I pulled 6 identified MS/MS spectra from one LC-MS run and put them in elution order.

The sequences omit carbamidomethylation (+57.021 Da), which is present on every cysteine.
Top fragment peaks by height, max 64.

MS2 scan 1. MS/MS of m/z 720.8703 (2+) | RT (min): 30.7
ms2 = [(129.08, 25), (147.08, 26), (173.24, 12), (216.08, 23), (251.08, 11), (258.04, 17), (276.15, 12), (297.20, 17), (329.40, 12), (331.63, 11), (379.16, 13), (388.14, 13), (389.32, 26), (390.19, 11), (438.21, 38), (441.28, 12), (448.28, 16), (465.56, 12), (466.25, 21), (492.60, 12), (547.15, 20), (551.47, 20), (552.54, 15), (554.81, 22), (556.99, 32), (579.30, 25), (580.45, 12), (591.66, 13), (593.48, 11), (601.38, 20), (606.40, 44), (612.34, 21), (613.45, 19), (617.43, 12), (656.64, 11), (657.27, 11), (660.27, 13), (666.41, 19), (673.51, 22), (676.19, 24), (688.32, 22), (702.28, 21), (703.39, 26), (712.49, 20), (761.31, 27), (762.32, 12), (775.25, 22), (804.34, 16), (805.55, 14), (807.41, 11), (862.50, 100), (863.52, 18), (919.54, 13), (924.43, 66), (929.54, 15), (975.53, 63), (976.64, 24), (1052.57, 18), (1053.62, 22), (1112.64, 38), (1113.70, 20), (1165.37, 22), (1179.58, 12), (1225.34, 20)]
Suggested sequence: SLQHISSSPDIEK
Confidence in the match: very high
Alternatives: -
Mass error: +0.3 ppm
Fragment assignments: {"129.08": "y(1)-H2O+", "147.08": "y(1)+", "173.24": "a(2)+", "258.04": "y(2)-H2O+", "276.15": "y(2)+", "329.40": "b(3)+", "388.14": "y(7)++", "389.32": "y(3)+", "438.21": "a(4)+", "448.28": "b(4)-H2O+", "466.25": "b(4)+", "551.47": "a(5)+", "556.99": "y(10)++", "579.30": "b(5)+", "580.45": "b(5)+ isotope", "601.38": "y(5)+", "666.41": "b(6)+", "688.32": "y(6)+", "775.25": "y(7)+", "862.50": "y(8)+", "863.52": "y(8)+ isotope", "919.54": "b(9)-H2O+", "975.53": "y(9)+", "976.64": "y(9)+ isotope", "1052.57": "b(10)+", "1112.64": "y(10)+", "1113.70": "y(10)+ isotope"}

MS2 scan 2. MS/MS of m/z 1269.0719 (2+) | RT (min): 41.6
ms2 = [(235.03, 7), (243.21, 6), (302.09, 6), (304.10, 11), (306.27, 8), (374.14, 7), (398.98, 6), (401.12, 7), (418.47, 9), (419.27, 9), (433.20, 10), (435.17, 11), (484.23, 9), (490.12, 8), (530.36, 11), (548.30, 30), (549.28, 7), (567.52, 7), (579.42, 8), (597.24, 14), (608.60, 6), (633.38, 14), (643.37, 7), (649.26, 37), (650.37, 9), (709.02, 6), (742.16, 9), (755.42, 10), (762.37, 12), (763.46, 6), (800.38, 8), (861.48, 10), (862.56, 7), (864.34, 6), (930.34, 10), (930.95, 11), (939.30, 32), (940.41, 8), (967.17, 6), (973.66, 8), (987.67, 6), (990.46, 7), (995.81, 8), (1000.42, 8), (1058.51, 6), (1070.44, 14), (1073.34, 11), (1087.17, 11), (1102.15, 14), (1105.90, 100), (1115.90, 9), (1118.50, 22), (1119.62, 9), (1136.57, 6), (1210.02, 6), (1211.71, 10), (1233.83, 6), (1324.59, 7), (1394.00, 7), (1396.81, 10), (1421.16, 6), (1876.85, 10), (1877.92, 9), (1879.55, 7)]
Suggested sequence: IEASM[Oxidation]IPNGPDYDQEVISEEER
Confidence in the match: very high
Alternatives: -
Mass error: +0.7 ppm
Fragment assignments: {"243.21": "b(2)+", "304.10": "y(2)+", "401.12": "b(4)+", "433.20": "y(3)+", "530.36": "b(5)-H2O+", "548.30": "b(5)+", "549.28": "b(5)+ isotope", "633.38": "a(6)+", "643.37": "b(6)-H2O+", "649.26": "y(5)+", "650.37": "y(5)+ isotope", "762.37": "y(6)+", "763.46": "y(6)+ isotope", "861.48": "y(7)+", "862.56": "y(7)+ isotope", "939.30": "y(16)++", "990.46": "y(8)+", "1118.50": "y(9)+", "1119.62": "y(9)+ isotope", "1396.81": "y(11)+", "1876.85": "y(16)+", "1877.92": "y(16)+ isotope"}

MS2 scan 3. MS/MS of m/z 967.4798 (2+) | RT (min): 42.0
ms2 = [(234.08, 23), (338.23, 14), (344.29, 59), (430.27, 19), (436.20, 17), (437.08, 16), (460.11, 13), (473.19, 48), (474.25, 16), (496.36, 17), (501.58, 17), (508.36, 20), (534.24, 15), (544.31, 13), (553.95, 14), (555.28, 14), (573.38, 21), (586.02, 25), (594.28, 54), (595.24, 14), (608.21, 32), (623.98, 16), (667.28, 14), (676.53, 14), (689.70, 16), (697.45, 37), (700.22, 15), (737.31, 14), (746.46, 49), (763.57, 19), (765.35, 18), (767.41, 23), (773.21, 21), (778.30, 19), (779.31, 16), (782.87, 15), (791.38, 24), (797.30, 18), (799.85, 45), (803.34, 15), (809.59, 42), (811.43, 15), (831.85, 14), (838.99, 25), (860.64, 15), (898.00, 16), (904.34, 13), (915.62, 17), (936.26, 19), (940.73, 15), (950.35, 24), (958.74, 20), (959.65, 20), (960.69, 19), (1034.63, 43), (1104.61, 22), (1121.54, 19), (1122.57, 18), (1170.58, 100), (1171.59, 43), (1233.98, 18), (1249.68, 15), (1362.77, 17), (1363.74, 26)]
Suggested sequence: DIDEVLQSHTVYSNVSK
Confidence in the match: very high
Alternatives: -
Mass error: +1.1 ppm
Fragment assignments: {"234.08": "y(2)+", "344.29": "b(3)+", "430.27": "y(4)-NH3+", "473.19": "b(4)+", "474.25": "b(4)+ isotope", "534.24": "y(5)+", "544.31": "a(5)+", "667.28": "b(6)-H2O+", "697.45": "y(6)+", "958.74": "precursor-H2O++", "1034.63": "y(9)+", "1104.61": "y(10)-NH3+", "1121.54": "y(10)+ or b(10)-NH3+", "1249.68": "y(11)+", "1362.77": "y(12)+"}

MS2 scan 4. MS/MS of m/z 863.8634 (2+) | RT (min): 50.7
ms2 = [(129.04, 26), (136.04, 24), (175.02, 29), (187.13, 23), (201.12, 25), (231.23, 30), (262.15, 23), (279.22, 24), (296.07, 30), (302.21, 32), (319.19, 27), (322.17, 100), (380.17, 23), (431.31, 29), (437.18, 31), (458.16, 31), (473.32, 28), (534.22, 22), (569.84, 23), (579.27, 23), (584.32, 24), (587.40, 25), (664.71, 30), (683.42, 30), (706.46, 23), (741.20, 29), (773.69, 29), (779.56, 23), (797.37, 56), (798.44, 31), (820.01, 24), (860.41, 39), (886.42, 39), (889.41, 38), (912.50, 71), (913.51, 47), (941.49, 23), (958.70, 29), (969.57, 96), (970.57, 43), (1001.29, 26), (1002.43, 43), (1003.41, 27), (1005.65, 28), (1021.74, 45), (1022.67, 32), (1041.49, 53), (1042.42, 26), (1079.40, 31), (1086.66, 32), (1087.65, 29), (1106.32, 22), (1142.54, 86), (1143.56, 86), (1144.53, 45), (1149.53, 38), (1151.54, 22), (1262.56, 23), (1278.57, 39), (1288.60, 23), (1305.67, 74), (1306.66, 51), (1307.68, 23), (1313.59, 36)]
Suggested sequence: GGFCYTEDNVFDFR
Confidence in the match: very high
Alternatives: -
Mass error: +1.7 ppm
Fragment assignments: {"136.04": "imm. Y", "175.02": "y(1)+", "262.15": "b(3)+", "322.17": "y(2)+", "437.18": "y(3)+", "584.32": "y(4)+", "683.42": "y(5)+", "779.56": "y(6)-H2O+", "797.37": "y(6)+", "798.44": "y(6)+ isotope", "912.50": "y(7)+", "913.51": "y(7)+ isotope", "1041.49": "y(8)+", "1042.42": "y(8)+ isotope", "1142.54": "y(9)+", "1143.56": "b(10)+", "1144.53": "b(10)+ isotope", "1262.56": "a(11)+", "1288.60": "y(10)-NH3+", "1305.67": "y(10)+", "1306.66": "y(10)+ isotope"}

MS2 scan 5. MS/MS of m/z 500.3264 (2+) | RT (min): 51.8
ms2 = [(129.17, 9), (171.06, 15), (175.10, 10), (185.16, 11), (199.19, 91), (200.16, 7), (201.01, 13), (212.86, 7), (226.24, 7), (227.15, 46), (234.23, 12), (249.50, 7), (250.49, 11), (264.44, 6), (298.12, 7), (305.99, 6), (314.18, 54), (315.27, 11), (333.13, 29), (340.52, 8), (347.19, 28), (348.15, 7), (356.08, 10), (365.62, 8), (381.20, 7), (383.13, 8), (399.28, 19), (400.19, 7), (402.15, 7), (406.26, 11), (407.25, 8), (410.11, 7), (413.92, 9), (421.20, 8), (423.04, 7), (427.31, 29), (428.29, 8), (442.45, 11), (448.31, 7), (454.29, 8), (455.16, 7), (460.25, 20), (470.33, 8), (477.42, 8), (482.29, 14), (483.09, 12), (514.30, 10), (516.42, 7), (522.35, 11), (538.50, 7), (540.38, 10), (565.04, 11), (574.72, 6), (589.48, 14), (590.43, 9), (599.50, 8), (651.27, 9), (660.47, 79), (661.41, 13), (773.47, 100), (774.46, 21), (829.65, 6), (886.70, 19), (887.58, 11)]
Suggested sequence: LLIAEILSK
Confidence in the match: very high
Alternatives: -
Mass error: +0.7 ppm
Fragment assignments: {"129.17": "y(1)-H2O+", "199.19": "a(2)+", "227.15": "b(2)+", "234.23": "y(2)+", "347.19": "y(3)+", "460.25": "y(4)+", "522.35": "b(5)-H2O+", "540.38": "b(5)+", "589.48": "y(5)+", "660.47": "y(6)+", "661.41": "y(6)+ isotope", "773.47": "y(7)+", "774.46": "y(7)+ isotope", "886.70": "y(8)+", "887.58": "y(8)+ isotope"}

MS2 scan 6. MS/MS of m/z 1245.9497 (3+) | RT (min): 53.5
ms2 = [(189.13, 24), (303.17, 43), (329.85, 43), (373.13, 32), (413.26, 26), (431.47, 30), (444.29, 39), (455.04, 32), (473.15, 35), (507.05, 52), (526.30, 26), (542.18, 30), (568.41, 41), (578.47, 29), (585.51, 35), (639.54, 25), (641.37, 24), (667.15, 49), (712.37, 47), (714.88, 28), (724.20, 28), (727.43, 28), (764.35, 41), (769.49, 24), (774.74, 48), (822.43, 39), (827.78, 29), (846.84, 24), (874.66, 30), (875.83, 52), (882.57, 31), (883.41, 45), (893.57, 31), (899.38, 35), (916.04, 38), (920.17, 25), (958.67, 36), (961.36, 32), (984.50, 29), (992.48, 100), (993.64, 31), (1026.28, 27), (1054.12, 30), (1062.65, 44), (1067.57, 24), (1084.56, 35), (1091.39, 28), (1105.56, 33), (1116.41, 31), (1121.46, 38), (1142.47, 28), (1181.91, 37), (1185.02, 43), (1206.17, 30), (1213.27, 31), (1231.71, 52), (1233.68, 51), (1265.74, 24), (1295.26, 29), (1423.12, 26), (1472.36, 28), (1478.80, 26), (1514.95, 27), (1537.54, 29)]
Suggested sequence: VMPNTPAAVGEAASVM[Oxidation]SLGTGATEEDGAIVAMLFGAVGK
Confidence in the match: high
Alternatives: -
Mass error: +1.8 ppm
Fragment assignments: {"303.17": "y(3)+", "413.26": "y(5)-H2O+", "431.47": "y(5)+", "526.30": "b(5)-NH3+", "578.47": "y(6)+", "764.35": "b(8)-H2O+", "822.43": "y(8)+", "893.57": "y(9)+", "992.48": "y(10)+", "993.64": "y(10)+ isotope", "1054.12": "y(22)++", "1067.57": "b(11)+", "1105.56": "y(11)+", "1233.68": "y(13)+"}

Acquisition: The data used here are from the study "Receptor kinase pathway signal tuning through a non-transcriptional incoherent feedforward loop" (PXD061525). Taxon: Arabidopsis thaliana. Experimental condition: treatment: CLE45 peptide; material: roots; dose: 20 nM; time: 3 h treatment; extract: anti-GFP immunoprecipitate, gel lane 15-250 kDa. For digestion, trypsin was used. Acquisition was done on Orbitrap Fusion. MS2 resolution: low (0.5 m/z tolerance).